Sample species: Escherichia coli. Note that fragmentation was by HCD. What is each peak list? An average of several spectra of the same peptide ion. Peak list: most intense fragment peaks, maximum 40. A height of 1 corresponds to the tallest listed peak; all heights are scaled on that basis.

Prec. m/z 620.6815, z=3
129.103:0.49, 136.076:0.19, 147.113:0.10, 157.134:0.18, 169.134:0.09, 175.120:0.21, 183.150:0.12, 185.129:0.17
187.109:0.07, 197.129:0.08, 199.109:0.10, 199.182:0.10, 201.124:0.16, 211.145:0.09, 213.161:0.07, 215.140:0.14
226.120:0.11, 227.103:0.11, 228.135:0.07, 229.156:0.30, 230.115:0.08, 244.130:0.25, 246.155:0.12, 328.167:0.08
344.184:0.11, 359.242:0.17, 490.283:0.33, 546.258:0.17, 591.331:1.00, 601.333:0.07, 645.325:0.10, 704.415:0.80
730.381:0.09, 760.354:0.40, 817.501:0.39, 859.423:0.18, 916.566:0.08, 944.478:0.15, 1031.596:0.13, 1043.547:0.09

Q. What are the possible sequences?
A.
1) IAPTFAEVDVLITMLAR | high

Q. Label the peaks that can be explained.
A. a2 at 157.134, y1 at 175.120, b2 at 185.129, internal-IT-H2O at 197.129, internal-PT at 199.109, internal-VL at 213.161, internal-IT at 215.140, y2 at 246.155, y3 at 359.242, y4 at 490.283, internal-PTFAE at 546.258, y5 at 591.331, b6 at 601.333, internal-PTFAEV at 645.325, y6 at 704.415, b7 at 730.381, y7 at 817.501, y8 at 916.566, b9 at 944.478, y9 at 1031.596, b10 at 1043.547

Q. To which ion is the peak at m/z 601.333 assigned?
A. The peak at m/z 601.333 is assigned to b6, which represents the first 6 residues (IAPTFA), charge 1+.

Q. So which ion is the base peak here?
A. It is y5 at m/z 591.331: the last 5 residues (TMLAR), charge 1+.

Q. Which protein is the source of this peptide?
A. Uncharacterized electron transport protein YkgF (ykgF, P77536), residues 244 to 260.